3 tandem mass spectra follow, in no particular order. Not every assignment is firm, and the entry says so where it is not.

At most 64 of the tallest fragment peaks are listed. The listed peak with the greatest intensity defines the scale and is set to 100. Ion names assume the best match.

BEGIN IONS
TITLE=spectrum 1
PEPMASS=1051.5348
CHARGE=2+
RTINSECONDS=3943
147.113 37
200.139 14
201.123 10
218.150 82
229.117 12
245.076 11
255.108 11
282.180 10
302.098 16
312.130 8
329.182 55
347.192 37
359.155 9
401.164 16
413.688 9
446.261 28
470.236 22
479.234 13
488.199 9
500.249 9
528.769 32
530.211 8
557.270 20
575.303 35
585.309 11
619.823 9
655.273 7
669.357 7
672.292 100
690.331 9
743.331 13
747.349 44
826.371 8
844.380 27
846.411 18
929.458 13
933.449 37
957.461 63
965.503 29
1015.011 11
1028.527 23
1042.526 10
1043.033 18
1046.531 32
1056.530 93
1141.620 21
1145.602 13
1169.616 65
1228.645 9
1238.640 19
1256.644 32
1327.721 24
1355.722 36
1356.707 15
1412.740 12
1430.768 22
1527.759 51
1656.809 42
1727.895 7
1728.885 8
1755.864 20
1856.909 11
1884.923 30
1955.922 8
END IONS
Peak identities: {"147.113": "y1", "218.150": "y2", "347.192": "y3", "446.261": "y4", "575.303": "y5", "690.331": "y6", "747.349": "y7", "846.411": "y8", "933.449": "y9", "1046.531": "y10", "1145.602": "y11", "1430.768": "y14", "965.503": "y18(2+)", "557.270": "b4", "672.292": "b5", "743.331": "b6", "844.380": "b7", "957.461": "b8", "1056.530": "b9", "528.769": "b9(2+)", "1169.616": "b10", "585.309": "b10(2+)", "1256.644": "b11", "1355.722": "b12", "1412.740": "b13", "1527.759": "b14", "1656.809": "b15", "1755.864": "b16", "1884.923": "b17", "200.139": "y2-H2O", "201.123": "y2-NH3", "329.182": "y3-H2O", "1028.527": "y10-H2O", "312.130": "b2-NH3", "655.273": "b5-NH3", "826.371": "b7-H2O", "1238.640": "b11-H2O", "619.823": "b11-H2O(2+)", "669.357": "b12-H2O(2+)", "1141.620": "a10", "1228.645": "a11", "1327.721": "a12", "1856.909": "a17", "1042.526": "precursor-H2O(2+)", "1043.033": "precursor-NH3(2+)", "229.117": "int(VE)", "245.076": "int(ED)", "302.098": "int(GDE)", "359.155": "int(SVGD)", "401.164": "int(VGDE)", "500.249": "int(RVED)"}
Candidate peptides:
- (+57.02)-DRVEDATLVLSVGDEVEAK 0.70
- D(+57.02)RVEDATLVLSVGDEVEAK 0.10
- another sequence or form 0.20
Positional isomers that this scan does not fully resolve.

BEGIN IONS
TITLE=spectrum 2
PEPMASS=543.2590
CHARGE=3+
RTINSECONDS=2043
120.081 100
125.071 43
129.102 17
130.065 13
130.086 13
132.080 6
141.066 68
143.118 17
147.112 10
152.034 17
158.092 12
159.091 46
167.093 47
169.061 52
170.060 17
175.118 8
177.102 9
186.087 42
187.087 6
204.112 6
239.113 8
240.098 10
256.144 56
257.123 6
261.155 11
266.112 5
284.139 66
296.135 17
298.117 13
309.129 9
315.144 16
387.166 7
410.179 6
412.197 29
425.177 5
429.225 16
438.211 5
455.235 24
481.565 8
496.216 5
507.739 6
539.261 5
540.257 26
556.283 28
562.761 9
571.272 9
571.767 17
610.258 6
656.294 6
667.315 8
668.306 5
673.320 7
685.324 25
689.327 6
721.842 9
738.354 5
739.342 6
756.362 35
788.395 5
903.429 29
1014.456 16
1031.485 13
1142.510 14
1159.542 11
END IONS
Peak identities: {"147.112": "y1", "261.155": "y2", "455.235": "y3", "556.283": "y4", "685.324": "y5", "756.362": "y6", "903.429": "y7", "1031.485": "y8", "1159.542": "y9", "673.320": "y10(2+)", "721.842": "y11(2+)", "481.565": "y11(3+)", "186.087": "b2", "129.102": "y1-H2O", "130.086": "y1-NH3", "438.211": "y3-NH3", "539.261": "y4-NH3", "667.315": "y5-H2O", "738.354": "y6-H2O", "739.342": "y6-NH3", "1014.456": "y8-NH3", "507.739": "y8-NH3(2+)", "1142.510": "y9-NH3", "571.272": "y9-H2O(2+)", "571.767": "y9-NH3(2+)", "169.061": "b2-NH3", "266.112": "b3-NH3", "158.092": "a2", "256.144": "int(PW-CO)", "257.123": "int(QQ)", "284.139": "int(PW)", "296.135": "int(TH(+57.02))", "309.129": "int(H(+57.02)N)", "315.144": "int(WQ)", "410.179": "int(TH(+57.02)N)", "412.197": "int(PWQ)", "425.177": "int(ETH(+57.02))", "496.216": "int(AETH(+57.02))", "540.257": "int(PWQQ)", "120.081": "Imm-F", "159.091": "Imm-W"}
Candidate peptides:
- ANPWQQFAETH(+57.02)NK 0.90

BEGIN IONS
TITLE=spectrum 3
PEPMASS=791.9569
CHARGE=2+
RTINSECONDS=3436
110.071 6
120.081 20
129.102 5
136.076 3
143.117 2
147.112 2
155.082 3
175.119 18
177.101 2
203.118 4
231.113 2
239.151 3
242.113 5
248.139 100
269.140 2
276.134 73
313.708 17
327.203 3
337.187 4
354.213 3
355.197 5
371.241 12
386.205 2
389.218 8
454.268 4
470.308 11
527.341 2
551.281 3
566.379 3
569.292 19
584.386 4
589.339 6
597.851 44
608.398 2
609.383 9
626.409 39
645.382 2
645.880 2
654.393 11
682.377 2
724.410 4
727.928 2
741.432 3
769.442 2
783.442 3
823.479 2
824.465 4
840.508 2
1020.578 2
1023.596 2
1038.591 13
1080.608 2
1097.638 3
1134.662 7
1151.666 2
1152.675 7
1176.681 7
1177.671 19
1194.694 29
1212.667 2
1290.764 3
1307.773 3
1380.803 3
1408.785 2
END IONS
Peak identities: {"175.119": "y1", "371.241": "y3", "527.341": "y4", "626.409": "y5", "741.432": "y6", "840.508": "y7", "1097.638": "y10", "1194.694": "y11", "597.851": "y11(2+)", "1307.773": "y12", "654.393": "y12(2+)", "727.928": "y13(2+)", "276.134": "b2", "389.218": "b3", "1212.667": "b11", "1408.785": "b13", "354.213": "y3-NH3", "609.383": "y5-NH3", "724.410": "y6-NH3", "823.479": "y7-NH3", "1023.596": "y9-NH3", "1080.608": "y10-NH3", "1176.681": "y11-H2O", "1177.671": "y11-NH3", "589.339": "y11-NH3(2+)", "1290.764": "y12-NH3", "645.382": "y12-H2O(2+)", "645.880": "y12-NH3(2+)", "824.465": "b8-H2O", "248.139": "a2", "1380.803": "a13", "783.442": "precursor-NH3(2+)", "155.082": "int(PG)", "242.113": "int(PGS)", "355.197": "int(LPGS)", "454.268": "int(PGSLV)", "569.292": "int(PGSLVD)", "120.081": "Imm-F"}
Candidate peptides:
- (+57.02)-AFLPGSLVDVRPVR 0.85
- another sequence or form 0.15

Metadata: The sample comes from Escherichia coli. Proteolysis: trypsin. MS/MS on Q Exactive, fragmentation by HCD.